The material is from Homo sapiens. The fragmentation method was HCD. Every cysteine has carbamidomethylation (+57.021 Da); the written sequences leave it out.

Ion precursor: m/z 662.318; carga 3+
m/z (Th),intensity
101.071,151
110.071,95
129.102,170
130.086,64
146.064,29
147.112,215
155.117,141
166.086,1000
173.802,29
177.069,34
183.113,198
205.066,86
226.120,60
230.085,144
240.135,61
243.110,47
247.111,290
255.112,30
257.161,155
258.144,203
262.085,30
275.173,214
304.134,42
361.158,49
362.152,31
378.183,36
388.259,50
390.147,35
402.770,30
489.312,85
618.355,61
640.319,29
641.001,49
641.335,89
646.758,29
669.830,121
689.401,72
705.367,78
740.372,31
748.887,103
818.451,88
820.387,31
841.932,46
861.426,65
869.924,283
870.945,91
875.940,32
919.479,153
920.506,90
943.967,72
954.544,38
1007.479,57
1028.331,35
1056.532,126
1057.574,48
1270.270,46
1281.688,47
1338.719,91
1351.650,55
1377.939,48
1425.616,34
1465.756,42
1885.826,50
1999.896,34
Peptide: VM[Oxidation]GGQSAGPQHTEAETIQK (99%)
Elemental formula: C81H133N25O31S | Calculated monoisotopic mass: 1983.9320 Da | Share of listed intensity explained: 54% | Protein: General vesicular transport factor p115 (USO1, O60763) | Protein's organism: Homo sapiens
Assigned peaks:
imm(Q): 101.07
imm(H): 110.07
y1-H2O: 129.10
y1-NH3: 130.09
y1: 147.11
b2-CH4SO: 183.11
internal-AGP: 226.12
b3-CH4SO: 240.14
internal-GGQ: 243.11
b2: 247.11
y2-H2O: 257.16
y2-NH3: 258.14
internal-M[Oxidation]GG: 262.09
y2: 275.17
b3: 304.13
b4: 361.16
y3: 388.26
internal-M[Oxidation]GGQ: 390.15
y4: 489.31
y5: 618.36
y11(2+): 641.34
y12(2+): 669.83
y13(2+): 705.37
y14-NH3(2+): 740.37
y14(2+): 748.89
y17-NH3(2+): 861.43
y17(2+): 869.92
y8: 919.48
y9: 1056.53